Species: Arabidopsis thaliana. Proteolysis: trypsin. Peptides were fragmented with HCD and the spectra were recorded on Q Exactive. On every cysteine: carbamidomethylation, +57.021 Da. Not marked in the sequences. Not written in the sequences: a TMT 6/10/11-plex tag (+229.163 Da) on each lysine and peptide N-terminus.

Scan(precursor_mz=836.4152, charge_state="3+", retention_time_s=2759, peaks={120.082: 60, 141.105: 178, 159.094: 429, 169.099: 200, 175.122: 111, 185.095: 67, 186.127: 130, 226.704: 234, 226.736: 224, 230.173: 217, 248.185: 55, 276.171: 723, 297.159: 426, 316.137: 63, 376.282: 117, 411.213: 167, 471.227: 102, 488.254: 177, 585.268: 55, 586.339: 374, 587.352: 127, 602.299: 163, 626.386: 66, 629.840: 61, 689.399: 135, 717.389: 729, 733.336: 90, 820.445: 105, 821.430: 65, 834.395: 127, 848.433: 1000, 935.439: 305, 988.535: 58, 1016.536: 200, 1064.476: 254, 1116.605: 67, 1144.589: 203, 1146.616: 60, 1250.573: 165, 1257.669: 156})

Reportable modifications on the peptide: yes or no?
No, none to report.

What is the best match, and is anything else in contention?
1. GLGEMMPAQLWETTMNPDTR: 99%

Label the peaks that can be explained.
PA-CO internal at 141.105 | imm W at 159.094 | PA internal at 169.099 | y1 at 175.122 | whole tag at 230.173 | y2 at 276.171 | PAQ internal at 297.159 | WE internal at 316.137 | y4-NH3 at 471.227 | y4 at 488.254 | y5-NH3 at 585.268 | y5 at 602.299 | a5 at 689.399 | b5 at 717.389 | y6 at 733.336 | a6 at 820.445 | y7 at 834.395 | b6 at 848.433 | y8 at 935.439 | a8 at 988.535 | b8 at 1016.536 | y9 at 1064.476 | a9 at 1116.605 | b9 at 1144.589 | y10 at 1250.573 | b10 at 1257.669